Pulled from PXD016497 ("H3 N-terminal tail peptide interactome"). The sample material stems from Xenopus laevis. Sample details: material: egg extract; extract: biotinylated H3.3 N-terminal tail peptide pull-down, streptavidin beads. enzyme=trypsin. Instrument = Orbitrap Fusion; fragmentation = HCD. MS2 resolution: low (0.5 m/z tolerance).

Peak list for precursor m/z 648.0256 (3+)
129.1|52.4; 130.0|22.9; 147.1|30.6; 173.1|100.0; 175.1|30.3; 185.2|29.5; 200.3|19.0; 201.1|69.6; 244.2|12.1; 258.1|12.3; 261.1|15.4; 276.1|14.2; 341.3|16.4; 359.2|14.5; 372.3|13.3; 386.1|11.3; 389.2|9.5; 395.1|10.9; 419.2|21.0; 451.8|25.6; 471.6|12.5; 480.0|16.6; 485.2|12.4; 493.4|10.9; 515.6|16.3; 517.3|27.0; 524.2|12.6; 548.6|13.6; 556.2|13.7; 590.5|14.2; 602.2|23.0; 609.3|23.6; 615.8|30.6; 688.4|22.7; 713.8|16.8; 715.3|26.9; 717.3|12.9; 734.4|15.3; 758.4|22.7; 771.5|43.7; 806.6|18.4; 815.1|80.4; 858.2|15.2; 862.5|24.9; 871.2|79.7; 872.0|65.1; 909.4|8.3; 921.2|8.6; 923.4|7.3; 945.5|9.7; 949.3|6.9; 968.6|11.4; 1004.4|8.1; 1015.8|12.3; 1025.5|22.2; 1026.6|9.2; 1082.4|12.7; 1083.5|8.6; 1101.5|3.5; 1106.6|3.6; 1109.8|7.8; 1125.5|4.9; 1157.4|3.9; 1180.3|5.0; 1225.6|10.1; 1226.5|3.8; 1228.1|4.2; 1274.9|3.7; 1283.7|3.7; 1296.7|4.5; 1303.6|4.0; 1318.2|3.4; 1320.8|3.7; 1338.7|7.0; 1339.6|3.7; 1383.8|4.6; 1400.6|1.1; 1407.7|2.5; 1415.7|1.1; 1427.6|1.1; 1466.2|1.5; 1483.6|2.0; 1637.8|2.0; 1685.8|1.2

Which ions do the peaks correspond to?
129.1 = y1-H2O, 147.1 = y1, 173.1 = a2, 201.1 = b2, 258.1 = y2-H2O, 276.1 = y2, 359.2 = b8^2, 386.1 = y3-H2O, 485.2 = y4-H2O or y9^2, 556.2 = b12^2 or y5-H2O, 717.3 = b8, 771.5 = y16^2, 815.1 = y17^2, 862.5 = y18-H2O^2, 871.2 = y18^2, 968.6 = y9, 1025.5 = y10, 1026.6 = y10 13C, 1106.6 = y11-H2O, 1225.6 = y12, 1226.5 = y12 13C, 1296.7 = y13, 1383.8 = y14

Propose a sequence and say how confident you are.
- SILSSASATVGHGISAVKEK (prob. 0.99)

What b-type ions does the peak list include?
b2 and b8.

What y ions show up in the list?
y1, y2, y9, y10, y12, y13, y14, y16, y17 and y18.

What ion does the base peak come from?
m/z 173.1: a2, the first 2 residues (SI), charge 1+, minus CO.

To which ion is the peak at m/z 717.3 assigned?
The peak at m/z 717.3 belongs to b8, i.e. the first 8 residues (SILSSASA), charge 1+.